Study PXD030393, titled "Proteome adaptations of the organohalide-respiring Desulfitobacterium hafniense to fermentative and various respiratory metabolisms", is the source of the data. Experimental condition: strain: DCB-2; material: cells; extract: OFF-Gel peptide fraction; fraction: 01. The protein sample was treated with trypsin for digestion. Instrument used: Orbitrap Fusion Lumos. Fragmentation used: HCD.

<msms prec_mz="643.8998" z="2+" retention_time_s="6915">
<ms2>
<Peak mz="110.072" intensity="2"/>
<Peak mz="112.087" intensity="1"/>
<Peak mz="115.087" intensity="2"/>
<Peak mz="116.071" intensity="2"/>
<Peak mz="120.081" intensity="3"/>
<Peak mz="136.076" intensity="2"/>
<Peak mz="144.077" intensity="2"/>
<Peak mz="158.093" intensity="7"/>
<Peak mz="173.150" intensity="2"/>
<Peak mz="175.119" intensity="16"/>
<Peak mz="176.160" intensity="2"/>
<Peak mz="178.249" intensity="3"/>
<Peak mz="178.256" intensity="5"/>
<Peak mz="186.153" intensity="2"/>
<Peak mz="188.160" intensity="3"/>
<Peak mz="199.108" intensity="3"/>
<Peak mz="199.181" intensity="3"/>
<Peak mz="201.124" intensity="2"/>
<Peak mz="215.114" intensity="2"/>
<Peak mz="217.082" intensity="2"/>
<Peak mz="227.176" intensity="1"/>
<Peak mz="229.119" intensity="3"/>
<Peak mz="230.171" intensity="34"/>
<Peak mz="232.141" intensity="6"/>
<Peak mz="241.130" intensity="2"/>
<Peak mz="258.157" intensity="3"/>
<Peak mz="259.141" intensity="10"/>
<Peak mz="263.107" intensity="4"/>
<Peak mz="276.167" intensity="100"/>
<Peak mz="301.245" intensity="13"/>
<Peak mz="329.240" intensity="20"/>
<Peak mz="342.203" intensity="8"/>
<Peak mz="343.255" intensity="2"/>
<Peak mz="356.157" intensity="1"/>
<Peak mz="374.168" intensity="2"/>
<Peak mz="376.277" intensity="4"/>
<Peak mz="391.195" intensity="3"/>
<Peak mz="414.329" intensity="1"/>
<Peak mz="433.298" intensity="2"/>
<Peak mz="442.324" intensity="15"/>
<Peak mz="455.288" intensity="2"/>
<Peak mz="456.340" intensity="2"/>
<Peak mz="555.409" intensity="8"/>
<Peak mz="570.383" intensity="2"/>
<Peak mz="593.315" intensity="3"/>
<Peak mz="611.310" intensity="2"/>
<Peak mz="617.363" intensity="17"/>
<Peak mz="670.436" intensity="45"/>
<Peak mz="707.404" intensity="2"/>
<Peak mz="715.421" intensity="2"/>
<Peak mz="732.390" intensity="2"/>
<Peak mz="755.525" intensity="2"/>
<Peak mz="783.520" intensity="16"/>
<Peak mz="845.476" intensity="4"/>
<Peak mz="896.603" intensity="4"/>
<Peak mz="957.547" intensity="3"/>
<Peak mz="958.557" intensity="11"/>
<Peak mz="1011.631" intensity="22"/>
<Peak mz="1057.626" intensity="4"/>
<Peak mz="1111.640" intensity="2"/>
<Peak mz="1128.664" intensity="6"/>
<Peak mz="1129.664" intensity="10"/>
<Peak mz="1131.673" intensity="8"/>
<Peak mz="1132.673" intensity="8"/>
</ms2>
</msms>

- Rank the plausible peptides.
  (tmt)-VLLDLIDTR
Confidence in the match: 0.99

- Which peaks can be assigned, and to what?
  175.119: y1 +R; 276.167: y2 +T; 391.195: y3 +D; 617.363: y5 +LI; 732.390: y6 +D; 845.476: y7 +L; 958.557: y8 +L; 329.240: b1 +(tmt)-V; 442.324: b2 +L; 555.409: b3 +L; 670.436: b4 +D; 783.520: b5 +L; 896.603: b6 +I; 1011.631: b7 +D; 158.093: y1-17; 258.157: y2-18; 259.141: y2-17; 374.168: y3-17; 301.245: a1; 414.329: a2; 755.525: a5; 199.181: int LL-28; 201.124: int LD-28; 217.082: int DT; 227.176: int LL; 229.119: int LD; 342.203: int LLD; 455.288: int LLDL; 112.087: imm. R-17; 230.171: intact tag

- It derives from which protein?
  Metal dependent phosphohydrolase (Dhaf_4439, B8FVP2), residues 21 to 29.

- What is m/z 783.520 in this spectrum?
  m/z 783.520: b5, the first 5 residues (VLLDL), charge 1+.

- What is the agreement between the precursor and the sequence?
  +3.3 ppm, based on a calculated m/z of 643.8977.